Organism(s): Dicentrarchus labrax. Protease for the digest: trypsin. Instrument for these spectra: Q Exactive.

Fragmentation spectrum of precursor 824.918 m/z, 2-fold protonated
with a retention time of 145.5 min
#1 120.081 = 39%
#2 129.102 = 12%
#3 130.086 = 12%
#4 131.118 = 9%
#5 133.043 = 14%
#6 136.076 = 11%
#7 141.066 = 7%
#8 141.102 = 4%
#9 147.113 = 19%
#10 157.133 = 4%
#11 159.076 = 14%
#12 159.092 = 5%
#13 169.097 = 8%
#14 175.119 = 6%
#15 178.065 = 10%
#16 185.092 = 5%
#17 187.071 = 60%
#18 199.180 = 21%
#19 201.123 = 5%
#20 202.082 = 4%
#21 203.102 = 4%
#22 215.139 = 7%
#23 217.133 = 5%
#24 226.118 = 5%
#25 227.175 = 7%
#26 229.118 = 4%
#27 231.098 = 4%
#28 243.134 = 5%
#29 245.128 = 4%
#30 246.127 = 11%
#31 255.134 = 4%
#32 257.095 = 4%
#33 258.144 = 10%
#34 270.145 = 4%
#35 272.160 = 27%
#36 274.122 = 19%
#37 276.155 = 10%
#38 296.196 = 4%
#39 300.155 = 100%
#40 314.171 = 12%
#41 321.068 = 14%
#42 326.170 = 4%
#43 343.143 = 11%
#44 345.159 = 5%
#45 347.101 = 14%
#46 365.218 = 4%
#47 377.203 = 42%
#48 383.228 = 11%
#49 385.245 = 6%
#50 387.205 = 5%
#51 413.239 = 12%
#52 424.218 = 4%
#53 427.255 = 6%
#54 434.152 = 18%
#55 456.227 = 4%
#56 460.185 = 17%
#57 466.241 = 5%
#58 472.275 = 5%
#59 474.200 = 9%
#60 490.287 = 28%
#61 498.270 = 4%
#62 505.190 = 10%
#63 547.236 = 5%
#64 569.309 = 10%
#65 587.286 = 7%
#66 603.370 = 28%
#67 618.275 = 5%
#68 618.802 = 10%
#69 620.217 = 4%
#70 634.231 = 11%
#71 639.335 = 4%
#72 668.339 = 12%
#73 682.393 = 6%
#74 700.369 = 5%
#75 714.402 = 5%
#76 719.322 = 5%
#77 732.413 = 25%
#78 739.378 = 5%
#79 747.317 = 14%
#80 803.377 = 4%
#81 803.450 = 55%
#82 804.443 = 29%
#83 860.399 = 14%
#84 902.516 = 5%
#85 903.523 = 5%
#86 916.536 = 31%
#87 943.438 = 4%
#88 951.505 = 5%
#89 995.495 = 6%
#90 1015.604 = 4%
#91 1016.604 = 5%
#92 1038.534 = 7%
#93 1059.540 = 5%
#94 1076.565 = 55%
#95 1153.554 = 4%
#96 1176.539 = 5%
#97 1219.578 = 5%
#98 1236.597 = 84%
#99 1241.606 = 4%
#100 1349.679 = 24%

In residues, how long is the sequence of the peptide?
Length: 14 residues.

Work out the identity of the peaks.
300.16 is b3, 1236.60 is y10, 187.07 is b2, 803.45 is y7, 1076.57 is y9, 377.20 is y3, 916.54 is y8, 490.29 is y4, 603.37 is y5, 272.16 is a3, 732.41 is y6, 1349.68 is y11, 199.18 is internal-II-28, 274.12 is internal-IC[Carbamidomethyl], 147.11 is y1, 434.15 is internal-IC[Carbamidomethyl]C[Carbamidomethyl], 321.07 is internal-C[Carbamidomethyl]C[Carbamidomethyl], 133.04 is imm. C(cam), 159.08 is a2, 314.17 is internal-LAE, 413.24 is b4, 129.10 is y1-18, 130.09 is y1-17, 246.13 is internal-IC[Carbamidomethyl]-28, 618.80 is y10^2, 276.16 is y2, 505.19 is internal-C[Carbamidomethyl]C[Carbamidomethyl]LA, 258.14 is y2-18, 474.20 is internal-C[Carbamidomethyl]LAE, 227.18 is internal-II, 215.14 is internal-LT, 427.26 is internal-LAEL, 385.25 is a4, 714.40 is y6-18, 345.16 is internal-C[Carbamidomethyl]LA, 243.13 is internal-EI, 1219.58 is y10-17, 1059.54 is y9-17, 472.28 is y4-18, 387.21 is internal-IIC[Carbamidomethyl], 547.24 is internal-IIC[Carbamidomethyl]C[Carbamidomethyl], 203.10 is internal-TE-28, 231.10 is internal-TE

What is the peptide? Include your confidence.
GEIIC[Carbamidomethyl]C[Carbamidomethyl]LAELLTEK
Estimated confidence: 0.99